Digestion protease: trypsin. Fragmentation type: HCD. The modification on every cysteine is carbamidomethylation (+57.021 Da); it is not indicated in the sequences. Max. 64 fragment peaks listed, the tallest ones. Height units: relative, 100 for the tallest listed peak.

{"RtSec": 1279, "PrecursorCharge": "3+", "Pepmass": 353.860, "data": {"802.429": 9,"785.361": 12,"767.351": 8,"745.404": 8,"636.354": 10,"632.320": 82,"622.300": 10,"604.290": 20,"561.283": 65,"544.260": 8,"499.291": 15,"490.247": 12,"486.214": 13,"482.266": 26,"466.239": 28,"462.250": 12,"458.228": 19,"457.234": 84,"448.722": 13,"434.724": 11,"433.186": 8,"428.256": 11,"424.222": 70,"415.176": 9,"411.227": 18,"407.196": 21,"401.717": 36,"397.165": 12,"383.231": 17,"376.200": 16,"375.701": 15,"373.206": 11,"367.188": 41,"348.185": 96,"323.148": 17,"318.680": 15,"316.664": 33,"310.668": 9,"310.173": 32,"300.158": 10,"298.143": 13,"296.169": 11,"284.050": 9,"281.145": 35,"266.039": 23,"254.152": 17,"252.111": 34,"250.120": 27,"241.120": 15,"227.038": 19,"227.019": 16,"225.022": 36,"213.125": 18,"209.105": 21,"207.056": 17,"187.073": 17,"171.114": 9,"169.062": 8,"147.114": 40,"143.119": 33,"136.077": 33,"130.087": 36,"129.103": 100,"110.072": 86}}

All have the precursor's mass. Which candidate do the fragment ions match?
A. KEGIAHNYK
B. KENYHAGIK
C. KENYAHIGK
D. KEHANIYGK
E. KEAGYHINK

A (KEGIAHNYK). The number of matched b and y ions is 17 for A, 5 for B, 5 for C, 5 for D and 5 for E.

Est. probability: 0.99
Annotated peaks:
  110.072 imm. H
  129.103 y1-H2O
  130.087 y1-NH3
  136.077 imm. Y
  143.119 int GI-CO
  147.114 y1
  169.062 int EG-H2O
  171.114 int GI
  187.073 int EG
  209.105 int AH
  241.120 b2-NH3
  252.111 int HN
  281.145 y4++
  298.143 b3-NH3
  300.158 int EGI
  316.664 y5++
  318.680 b6++
  323.148 int AHN
  348.185 precursor-NH3+++
  367.188 b7-NH3++
  373.206 y6++
  375.701 b7++
  401.717 y7++
  407.196 y3-NH3
  411.227 b4-NH3
  415.176 int HNY
  424.222 y3
  428.256 b4
  448.722 b8-NH3++
  457.234 b8++
  466.239 y8++
  482.266 b5-NH3
  486.214 int AHNY
  499.291 b5
  544.260 y4-NH3
  561.283 y4
  632.320 y5
  636.354 b6
  745.404 y6
  802.429 y7